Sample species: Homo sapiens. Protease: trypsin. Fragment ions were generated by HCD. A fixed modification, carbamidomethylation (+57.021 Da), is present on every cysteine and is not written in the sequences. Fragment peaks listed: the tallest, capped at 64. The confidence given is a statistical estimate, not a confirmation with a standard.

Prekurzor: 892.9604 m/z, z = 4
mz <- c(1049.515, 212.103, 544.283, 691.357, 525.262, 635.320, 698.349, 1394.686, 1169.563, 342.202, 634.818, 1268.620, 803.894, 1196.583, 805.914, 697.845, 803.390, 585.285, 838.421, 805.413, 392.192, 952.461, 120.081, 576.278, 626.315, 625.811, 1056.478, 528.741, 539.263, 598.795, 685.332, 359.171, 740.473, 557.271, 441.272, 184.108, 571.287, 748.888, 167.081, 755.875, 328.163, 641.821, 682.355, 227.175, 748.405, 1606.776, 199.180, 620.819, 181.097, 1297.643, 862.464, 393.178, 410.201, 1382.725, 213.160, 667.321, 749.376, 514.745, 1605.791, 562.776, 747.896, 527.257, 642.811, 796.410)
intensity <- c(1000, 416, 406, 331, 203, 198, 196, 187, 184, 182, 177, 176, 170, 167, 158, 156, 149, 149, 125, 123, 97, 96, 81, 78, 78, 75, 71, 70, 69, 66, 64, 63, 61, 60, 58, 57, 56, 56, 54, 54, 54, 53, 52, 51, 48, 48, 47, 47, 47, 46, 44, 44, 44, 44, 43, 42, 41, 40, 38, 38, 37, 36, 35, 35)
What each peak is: 120.081: imm F | 184.108: int PN-CO | 199.180: int LL-CO | 212.103: int PN | 213.160: int LV | 227.175: int LL | 342.202: int DLL | 359.171: int FPN | 410.201: int PNPT | 441.272: int DLLV | 525.262: y9(2+) | 527.257: y5-NH3 | 528.741: b10(2+) | 544.283: y5 | 557.271: int PNPTF | 576.278: b11-H2O(2+) | 585.285: b11(2+) | 598.795: y10(2+) | 625.811: b12-H2O(2+) | 626.315: b12-H2O(2+) M+1 | 634.818: b12(2+) | 635.320: b12(2+) M+1 | 682.355: b13-H2O(2+) | 691.357: y6 | 697.845: y12(2+) | 698.349: y12(2+) M+1 | 747.896: b14(2+) | 796.410: b15-H2O(2+) | 803.390: y14(2+) | 803.894: y14(2+) M+1 | 805.413: b15(2+) | 805.914: b15(2+) M+1 | 838.421: y7 | 952.461: y8 | 1049.515: y9 | 1056.478: b10 | 1169.563: b11 | 1196.583: y10 | 1268.620: b12 | 1297.643: y11 | 1394.686: y12 | 1605.791: y14
Plausible peptides:
1. GTSQLHGM[Oxidation]DLLVLLDLIGAPNPTFPNFFPNSAR: strong, 90%
Modifications: oxidation on M8
Mass error: -1.7 ppm
Cleavages seen: 14 of 32
From protein: Glutaminyl-peptide cyclotransferase (QPCT, Q16769)
Location: 234-266
Protein's organism: Homo sapiens